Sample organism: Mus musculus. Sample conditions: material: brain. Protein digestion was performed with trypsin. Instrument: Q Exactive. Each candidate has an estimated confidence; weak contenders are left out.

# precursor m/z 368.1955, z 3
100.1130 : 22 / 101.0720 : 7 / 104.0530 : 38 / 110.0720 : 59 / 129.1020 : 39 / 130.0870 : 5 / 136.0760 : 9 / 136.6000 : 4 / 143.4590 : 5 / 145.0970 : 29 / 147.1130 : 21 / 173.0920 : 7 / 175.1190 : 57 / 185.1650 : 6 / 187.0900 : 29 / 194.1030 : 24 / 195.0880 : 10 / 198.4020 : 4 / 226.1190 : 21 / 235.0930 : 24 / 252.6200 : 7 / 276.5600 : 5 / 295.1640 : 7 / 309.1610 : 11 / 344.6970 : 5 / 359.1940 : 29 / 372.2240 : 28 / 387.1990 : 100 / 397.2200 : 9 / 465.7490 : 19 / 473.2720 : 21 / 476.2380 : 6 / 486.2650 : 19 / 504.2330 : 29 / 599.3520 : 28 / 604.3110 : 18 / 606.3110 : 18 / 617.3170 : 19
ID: TAHGHLVPDR
Confidence: very high
PTMs: none | Calculated monoisotopic mass: 1101.5679 Da | Mass error: -3.0 ppm | Explained intensity: 54% | Backbone bonds with an ion: 6 of 9 | Observed mass: 1101.565 Da | Order taken from the database: T1-A2, G4-H5, P8-D9
Ion assignments:
100.1130 : 22 n/a / 101.0720 : 7 n/a / 104.0530 : 38 n/a / 110.0720 : 59 immonium H / 129.1020 : 39 n/a / 130.0870 : 5 n/a / 136.0760 : 9 n/a / 136.6000 : 4 n/a / 143.4590 : 5 n/a / 145.0970 : 29 a2 / 147.1130 : 21 n/a / 173.0920 : 7 b2 / 175.1190 : 57 y1 / 185.1650 : 6 n/a / 187.0900 : 29 n/a / 194.1030 : 24 y3²⁺ / 195.0880 : 10 internal HG / 198.4020 : 4 n/a / 226.1190 : 21 n/a / 235.0930 : 24 n/a / 252.6200 : 7 b5²⁺ / 276.5600 : 5 n/a / 295.1640 : 7 n/a / 309.1610 : 11 b6²⁺ / 344.6970 : 5 n/a / 359.1940 : 29 n/a / 372.2240 : 28 n/a / 387.1990 : 100 y3 / 397.2200 : 9 y7²⁺ / 465.7490 : 19 y8²⁺ / 473.2720 : 21 n/a / 476.2380 : 6 a5 / 486.2650 : 19 y4 / 504.2330 : 29 b5 / 599.3520 : 28 y5 / 604.3110 : 18 n/a / 606.3110 : 18 n/a / 617.3170 : 19 b6